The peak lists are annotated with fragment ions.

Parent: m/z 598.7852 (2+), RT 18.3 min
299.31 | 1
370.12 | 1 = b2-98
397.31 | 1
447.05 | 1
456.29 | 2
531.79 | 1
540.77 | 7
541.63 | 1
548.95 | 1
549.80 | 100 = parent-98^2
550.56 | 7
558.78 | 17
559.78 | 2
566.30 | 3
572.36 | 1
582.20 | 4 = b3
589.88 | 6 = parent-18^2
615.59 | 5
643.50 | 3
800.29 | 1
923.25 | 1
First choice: [TMT6plex]-S[Phospho]ANPAGAGSR
P(correct): 90%
PTMs: a TMT 6/10/11-plex tag on the N-terminus and phosphorylation on S1; Chemical formula: C42[13C]4H79N15[15N]O19P; Calculated mass: 1195.5550 Da; Cleavages seen: 1 of 9; Neutral mass: 1195.556 Da

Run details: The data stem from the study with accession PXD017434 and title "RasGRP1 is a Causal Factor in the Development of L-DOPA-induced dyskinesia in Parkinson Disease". Sampled organism(s): Mus musculus. Sample conditions: material: striatum; treatment: L-DOPA; extract: phosphopeptide enrichment (Fe-NTA). Enzymatic digestion was performed using trypsin. Instrument and fragmentation method: Orbitrap Fusion, CID. Fragment masses are of low resolution, good to about 0.5 m/z.